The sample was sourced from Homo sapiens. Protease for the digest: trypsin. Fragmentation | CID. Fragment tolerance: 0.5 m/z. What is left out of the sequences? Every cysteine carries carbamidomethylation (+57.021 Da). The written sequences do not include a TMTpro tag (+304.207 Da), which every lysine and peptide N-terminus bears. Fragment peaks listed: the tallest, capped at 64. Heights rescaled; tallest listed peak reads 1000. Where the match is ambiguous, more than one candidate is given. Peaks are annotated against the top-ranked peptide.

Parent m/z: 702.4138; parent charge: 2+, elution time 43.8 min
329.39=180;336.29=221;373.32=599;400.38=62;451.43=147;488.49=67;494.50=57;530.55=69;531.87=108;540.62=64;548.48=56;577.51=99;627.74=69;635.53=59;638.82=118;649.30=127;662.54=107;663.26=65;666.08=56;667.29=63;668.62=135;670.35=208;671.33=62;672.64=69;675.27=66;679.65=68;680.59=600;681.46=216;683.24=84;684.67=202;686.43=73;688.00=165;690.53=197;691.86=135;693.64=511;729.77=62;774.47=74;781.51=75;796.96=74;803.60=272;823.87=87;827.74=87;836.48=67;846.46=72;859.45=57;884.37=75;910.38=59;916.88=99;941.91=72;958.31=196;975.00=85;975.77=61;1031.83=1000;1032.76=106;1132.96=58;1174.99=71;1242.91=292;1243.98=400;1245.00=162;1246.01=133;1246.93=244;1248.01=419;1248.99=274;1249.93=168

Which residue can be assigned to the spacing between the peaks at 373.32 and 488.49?
That is a gap of 115.17, so it matches aspartate (D) (residue mass 115.03).

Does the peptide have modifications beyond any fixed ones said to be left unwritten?
No modifications to list.

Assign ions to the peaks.
* 373.32 = y3
* 488.49 = y4
* 827.74 = y7
* 577.51 = b3
* 690.53 = b4
* 803.60 = b5
* 916.88 = b6
* 1031.83 = b7
* 672.64 = b4-H2O
* 662.54 = a4
* 693.64 = parent-H2O²⁺
* 1032.76 = b7 M+1

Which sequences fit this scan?
#1 GSQILLDTPR - near certain

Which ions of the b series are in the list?
b3, b4, b5, b6 and b7.

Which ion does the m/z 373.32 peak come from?
m/z: 373.32 | Ion: y3 | Description: the last 3 residues (TPR), charge 1+